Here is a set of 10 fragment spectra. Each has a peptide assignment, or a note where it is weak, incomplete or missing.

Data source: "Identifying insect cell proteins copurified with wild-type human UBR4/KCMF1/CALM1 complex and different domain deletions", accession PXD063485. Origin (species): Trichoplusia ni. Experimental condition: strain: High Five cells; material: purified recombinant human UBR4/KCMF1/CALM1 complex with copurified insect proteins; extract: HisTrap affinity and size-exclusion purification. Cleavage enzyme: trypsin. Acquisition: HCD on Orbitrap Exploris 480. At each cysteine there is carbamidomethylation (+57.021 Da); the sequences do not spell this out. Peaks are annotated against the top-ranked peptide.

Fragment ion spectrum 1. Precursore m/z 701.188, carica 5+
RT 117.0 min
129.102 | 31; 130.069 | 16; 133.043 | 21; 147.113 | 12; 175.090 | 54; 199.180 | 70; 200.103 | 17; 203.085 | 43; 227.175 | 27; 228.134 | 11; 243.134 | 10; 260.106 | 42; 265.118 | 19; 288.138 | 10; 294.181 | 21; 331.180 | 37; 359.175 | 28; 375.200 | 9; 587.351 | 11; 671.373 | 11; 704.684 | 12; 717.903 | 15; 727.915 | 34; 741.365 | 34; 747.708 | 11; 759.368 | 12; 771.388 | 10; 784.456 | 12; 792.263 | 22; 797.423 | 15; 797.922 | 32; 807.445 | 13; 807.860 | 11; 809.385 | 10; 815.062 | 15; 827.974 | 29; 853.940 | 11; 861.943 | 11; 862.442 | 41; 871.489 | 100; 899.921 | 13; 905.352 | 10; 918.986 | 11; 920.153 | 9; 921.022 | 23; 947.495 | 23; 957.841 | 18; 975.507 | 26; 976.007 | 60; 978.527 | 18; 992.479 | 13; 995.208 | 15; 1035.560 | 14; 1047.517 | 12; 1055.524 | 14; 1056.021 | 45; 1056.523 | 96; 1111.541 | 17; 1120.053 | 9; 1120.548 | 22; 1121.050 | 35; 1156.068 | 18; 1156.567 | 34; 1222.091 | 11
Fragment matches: 129.102 y(1)-H2O+; 147.113 y(1)+; 199.180 a(2)+; 227.175 b(2)+; 671.373 y(11)++; 727.915 y(12)++; 784.456 y(13)++; 827.974 y(14)++; 871.489 y(15)++; 921.022 y(16)++; 995.208 y(26)+++; 1035.560 y(18)++
Best match: LIEYLLMRGELTNDVSSLLQVRPPTRSSWK
Reliability: 90%

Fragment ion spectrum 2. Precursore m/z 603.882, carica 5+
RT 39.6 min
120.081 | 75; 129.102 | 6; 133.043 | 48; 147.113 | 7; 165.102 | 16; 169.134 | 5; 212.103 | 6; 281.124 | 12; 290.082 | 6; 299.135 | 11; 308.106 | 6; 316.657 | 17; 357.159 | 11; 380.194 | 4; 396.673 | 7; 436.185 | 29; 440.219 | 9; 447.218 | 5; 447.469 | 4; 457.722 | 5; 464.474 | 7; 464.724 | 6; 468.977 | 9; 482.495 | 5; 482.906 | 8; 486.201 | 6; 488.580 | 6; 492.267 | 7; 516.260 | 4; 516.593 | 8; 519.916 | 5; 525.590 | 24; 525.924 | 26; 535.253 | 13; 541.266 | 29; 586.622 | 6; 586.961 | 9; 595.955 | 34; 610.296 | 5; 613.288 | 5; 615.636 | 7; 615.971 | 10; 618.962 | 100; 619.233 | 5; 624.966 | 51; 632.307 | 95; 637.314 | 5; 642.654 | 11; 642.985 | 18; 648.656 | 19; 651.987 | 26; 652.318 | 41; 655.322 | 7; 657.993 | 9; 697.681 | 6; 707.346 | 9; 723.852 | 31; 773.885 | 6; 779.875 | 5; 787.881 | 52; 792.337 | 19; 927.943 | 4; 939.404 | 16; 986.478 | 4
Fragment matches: no assignments
Best match: no peptide assigned

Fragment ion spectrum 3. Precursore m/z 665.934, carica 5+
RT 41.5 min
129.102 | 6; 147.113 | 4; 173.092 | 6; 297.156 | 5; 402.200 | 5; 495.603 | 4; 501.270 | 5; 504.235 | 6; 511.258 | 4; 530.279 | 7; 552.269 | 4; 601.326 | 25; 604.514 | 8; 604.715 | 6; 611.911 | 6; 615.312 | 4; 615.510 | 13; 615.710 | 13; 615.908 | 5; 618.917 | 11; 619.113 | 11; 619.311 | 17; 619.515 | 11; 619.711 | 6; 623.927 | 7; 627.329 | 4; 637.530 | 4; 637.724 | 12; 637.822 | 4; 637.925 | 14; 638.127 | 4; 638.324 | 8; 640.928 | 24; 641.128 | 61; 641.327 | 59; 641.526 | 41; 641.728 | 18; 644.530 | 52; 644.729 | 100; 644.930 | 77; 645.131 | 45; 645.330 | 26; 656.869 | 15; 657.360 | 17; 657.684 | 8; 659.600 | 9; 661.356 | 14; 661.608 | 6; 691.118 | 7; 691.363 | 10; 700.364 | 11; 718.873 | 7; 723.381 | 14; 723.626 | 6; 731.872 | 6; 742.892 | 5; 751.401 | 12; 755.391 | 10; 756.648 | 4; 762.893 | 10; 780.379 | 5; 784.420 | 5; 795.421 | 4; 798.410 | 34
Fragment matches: no assignments
Best match: no reliable match

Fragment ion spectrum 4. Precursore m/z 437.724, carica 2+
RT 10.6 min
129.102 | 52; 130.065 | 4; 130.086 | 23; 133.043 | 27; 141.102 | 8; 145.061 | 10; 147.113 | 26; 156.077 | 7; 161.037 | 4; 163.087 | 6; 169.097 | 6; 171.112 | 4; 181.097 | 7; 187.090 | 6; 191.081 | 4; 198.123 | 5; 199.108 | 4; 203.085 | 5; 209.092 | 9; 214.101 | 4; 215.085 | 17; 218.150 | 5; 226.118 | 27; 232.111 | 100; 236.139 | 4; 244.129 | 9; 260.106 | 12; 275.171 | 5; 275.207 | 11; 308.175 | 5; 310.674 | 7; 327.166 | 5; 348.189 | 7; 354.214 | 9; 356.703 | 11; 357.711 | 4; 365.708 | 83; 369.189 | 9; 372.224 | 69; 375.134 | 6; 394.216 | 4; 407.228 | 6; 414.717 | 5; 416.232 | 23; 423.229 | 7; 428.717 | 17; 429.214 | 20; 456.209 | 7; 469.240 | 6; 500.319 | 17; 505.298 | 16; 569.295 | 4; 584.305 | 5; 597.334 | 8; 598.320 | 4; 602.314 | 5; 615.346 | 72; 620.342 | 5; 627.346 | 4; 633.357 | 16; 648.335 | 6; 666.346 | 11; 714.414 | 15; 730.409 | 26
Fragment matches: 129.102 y(1)-H2O+; 130.086 y(1)-NH3+; 133.043 a(1)+; 147.113 y(1)+; 218.150 y(2)+; 226.118 PGA internal; 232.111 a(2)+; 244.129 DK internal; 260.106 b(2)+; 275.171 y(3)+; 308.175 y(6)++; 354.214 y(4)-H2O+; 357.711 y(7)++; 372.224 y(4)+; 375.134 b(3)+; 428.717 parent-H2O++; 429.214 parent-NH3++; 500.319 y(5)+; 597.334 y(6)-H2O+; 598.320 y(6)-NH3+; 615.346 y(6)+; 714.414 y(7)+
Best match: CVDKPGAK
Reliability: 99%

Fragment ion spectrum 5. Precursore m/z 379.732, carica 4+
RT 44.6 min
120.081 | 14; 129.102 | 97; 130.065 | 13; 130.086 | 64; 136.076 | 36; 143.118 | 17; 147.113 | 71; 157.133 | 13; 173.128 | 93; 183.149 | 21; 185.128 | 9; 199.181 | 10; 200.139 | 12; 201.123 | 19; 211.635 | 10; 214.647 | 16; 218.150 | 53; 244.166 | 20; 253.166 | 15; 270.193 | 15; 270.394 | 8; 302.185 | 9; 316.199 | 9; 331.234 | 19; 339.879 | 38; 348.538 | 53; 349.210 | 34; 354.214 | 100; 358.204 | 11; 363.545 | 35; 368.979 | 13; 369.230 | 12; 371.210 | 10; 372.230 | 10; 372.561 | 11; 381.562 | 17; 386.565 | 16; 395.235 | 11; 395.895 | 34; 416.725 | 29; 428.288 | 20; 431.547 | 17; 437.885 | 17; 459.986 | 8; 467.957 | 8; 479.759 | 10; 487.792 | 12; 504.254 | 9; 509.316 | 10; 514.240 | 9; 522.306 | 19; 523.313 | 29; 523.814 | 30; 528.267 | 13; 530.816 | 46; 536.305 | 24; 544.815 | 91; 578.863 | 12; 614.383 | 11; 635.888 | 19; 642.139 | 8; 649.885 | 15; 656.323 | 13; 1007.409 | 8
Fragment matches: no assignments
Best match: no peptide assigned

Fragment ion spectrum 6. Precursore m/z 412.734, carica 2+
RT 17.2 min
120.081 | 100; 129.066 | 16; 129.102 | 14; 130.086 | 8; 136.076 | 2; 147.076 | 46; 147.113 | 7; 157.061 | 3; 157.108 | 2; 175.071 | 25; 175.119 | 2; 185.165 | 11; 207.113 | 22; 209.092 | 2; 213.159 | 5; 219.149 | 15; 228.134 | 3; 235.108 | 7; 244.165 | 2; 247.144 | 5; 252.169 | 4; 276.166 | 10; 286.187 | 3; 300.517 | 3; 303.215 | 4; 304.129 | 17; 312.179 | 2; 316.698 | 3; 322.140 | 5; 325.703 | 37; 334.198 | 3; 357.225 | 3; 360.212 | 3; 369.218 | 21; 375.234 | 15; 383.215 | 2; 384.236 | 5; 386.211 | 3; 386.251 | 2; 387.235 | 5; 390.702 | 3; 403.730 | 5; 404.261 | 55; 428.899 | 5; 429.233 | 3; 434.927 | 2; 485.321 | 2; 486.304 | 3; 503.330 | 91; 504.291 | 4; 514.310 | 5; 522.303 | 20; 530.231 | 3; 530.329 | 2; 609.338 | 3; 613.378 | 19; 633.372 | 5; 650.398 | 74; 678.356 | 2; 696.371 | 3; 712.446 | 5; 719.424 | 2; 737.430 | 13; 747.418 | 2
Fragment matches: 120.081 Imm-F; 129.102 y(1)-H2O+; 130.086 y(1)-NH3+; 147.076 a(2)+; 147.113 y(1)+; 157.061 b(2)-H2O+; 175.071 b(2)+; 207.113 SF-CO internal; 219.149 FV-CO internal; 235.108 SF internal; 247.144 FV internal; 252.169 y(4)++; 286.187 y(2)-NH3+; 303.215 y(2)+; 304.129 b(3)-H2O+; 316.698 y(5)-H2O++; 322.140 b(3)+; 325.703 y(5)++; 357.225 VTR internal; 360.212 y(6)-H2O++; 369.218 y(6)++; 386.251 y(3)-H2O+; 387.235 y(3)-NH3+; 403.730 parent-H2O++; 404.261 y(3)+; 485.321 y(4)-H2O+; 486.304 y(4)-NH3+; 503.330 y(4)+; 504.291 FVTR internal; 633.372 y(5)-NH3+; 650.398 y(5)+; 678.356 b(6)+; 719.424 y(6)-H2O+; 737.430 y(6)+
Best match: SSFVTRK
Reliability: 95%

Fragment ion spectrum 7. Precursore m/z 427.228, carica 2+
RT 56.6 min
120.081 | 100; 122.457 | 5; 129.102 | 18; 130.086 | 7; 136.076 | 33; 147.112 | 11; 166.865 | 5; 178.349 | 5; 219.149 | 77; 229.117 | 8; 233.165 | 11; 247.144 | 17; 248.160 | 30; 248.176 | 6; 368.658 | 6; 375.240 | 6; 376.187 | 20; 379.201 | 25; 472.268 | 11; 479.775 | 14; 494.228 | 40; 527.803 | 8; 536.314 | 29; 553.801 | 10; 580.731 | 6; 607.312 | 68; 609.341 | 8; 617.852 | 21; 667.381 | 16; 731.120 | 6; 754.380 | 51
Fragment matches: 120.081 Imm-F; 129.102 y(1)-H2O+; 130.086 y(1)-NH3+; 147.112 y(1)+; 219.149 a(2)+; 229.117 ID internal; 247.144 b(2)+; 248.160 y(2)+; 376.187 FID internal; 379.201 y(3)+; 494.228 y(4)+; 607.312 y(5)+; 754.380 y(6)+
Best match: VFIDMTK
Reliability: 95%

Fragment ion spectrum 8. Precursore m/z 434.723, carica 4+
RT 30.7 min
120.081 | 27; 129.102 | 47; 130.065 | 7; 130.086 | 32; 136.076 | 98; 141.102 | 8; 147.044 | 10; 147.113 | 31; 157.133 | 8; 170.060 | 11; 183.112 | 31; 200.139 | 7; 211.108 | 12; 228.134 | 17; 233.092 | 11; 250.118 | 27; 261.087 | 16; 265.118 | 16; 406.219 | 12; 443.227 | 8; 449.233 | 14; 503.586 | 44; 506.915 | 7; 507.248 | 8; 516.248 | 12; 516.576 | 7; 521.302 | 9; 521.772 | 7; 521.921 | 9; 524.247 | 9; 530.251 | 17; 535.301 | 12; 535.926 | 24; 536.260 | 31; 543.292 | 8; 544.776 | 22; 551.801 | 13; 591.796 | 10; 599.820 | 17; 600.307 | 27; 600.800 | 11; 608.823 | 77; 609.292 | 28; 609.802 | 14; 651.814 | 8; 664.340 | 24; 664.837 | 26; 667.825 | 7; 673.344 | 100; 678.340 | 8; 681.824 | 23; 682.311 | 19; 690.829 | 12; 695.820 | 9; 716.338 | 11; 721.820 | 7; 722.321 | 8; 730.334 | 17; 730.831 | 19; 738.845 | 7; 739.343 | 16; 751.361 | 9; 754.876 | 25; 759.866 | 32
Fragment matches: 129.102 y(1)-H2O+; 130.086 y(1)-NH3+; 136.076 Imm-Y; 147.113 y(1)+; 200.139 a(2)+; 211.108 b(2)-NH3+; 228.134 b(2)+; 406.219 y(10)+++; 449.233 y(11)+++; 503.586 y(12)+++; 543.292 y(9)-NH3++; 551.801 y(9)++; 599.820 y(10)-H2O++; 600.307 y(10)-NH3++; 608.823 y(10)++; 664.340 y(11)-H2O++; 664.837 y(11)-NH3++; 673.344 y(11)++; 754.876 y(12)++
Best match: LNYENTQRDRGLEK
Reliability: 85%

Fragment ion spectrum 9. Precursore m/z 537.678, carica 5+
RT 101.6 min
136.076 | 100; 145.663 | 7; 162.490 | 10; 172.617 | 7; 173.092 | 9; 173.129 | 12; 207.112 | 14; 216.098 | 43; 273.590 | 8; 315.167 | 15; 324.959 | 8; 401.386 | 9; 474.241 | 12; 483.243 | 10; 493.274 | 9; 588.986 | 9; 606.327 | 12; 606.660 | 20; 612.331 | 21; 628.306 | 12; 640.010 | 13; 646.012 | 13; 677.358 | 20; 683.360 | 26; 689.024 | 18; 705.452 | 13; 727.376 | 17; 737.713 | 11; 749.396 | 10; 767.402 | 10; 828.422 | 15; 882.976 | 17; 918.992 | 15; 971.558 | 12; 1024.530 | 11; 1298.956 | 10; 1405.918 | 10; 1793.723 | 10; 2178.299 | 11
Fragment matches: 136.076 Imm-Y; 173.092 TA internal; 216.098 b(2)+; 315.167 b(3)+; 474.241 y(8)-H2O++; 483.243 y(8)++; 612.331 y(16)+++; 628.306 y(5)+; 646.012 y(17)+++; 689.024 y(18)+++; 727.376 y(6)+; 828.422 y(7)+; 1024.530 y(18)-NH3++
Best match: TNVAAYETAESIRSLLHTVEQHSK
Reliability: 90%

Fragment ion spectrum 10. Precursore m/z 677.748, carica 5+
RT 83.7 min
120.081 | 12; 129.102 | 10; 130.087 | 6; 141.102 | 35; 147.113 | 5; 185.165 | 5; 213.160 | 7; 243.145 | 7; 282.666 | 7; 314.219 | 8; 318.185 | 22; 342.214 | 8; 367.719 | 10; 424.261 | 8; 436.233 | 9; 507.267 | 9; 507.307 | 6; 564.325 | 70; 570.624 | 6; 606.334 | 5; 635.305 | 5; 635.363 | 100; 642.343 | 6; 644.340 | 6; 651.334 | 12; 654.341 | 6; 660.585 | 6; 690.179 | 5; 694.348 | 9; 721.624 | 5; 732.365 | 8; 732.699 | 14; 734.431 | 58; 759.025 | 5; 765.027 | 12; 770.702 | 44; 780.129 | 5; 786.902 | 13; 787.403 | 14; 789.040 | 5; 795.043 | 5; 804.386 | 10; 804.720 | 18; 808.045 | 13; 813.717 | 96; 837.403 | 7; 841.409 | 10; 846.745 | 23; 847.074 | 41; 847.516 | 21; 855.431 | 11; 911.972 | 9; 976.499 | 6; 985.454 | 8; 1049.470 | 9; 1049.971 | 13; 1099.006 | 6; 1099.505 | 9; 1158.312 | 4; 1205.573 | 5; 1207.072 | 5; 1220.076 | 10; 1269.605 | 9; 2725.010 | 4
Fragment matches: 120.081 Imm-F; 129.102 y(1)-H2O+; 130.087 y(1)-NH3+; 147.113 y(1)+; 185.165 VL-CO internal; 213.160 VL internal; 282.666 y(5)++; 314.219 a(2)+; 318.185 y(6)++; 342.214 b(2)+; 367.719 y(7)++; 424.261 y(8)++; 507.307 y(4)+; 564.325 y(5)+; 570.624 b(14)+++; 635.363 y(6)+; 644.340 b(5)-NH3+; 651.334 b(16)+++; 694.348 b(17)+++; 732.365 b(18)+++; 732.699 b(18)+++ 13C; 734.431 y(7)+; 770.702 b(19)+++; 786.902 b(13)++; 787.403 b(13)++ 13C; 813.717 b(20)+++; 846.745 b(21)+++; 847.074 b(21)+++ 13C; 847.516 y(8)+; 855.431 b(14)++; 911.972 b(15)++; 976.499 b(16)++; 1220.076 b(20)++; 1269.605 b(21)++
Best match: K[GG]VTAFVPRDGCLNHIEENDEVLVAGFGRK
Reliability: 99%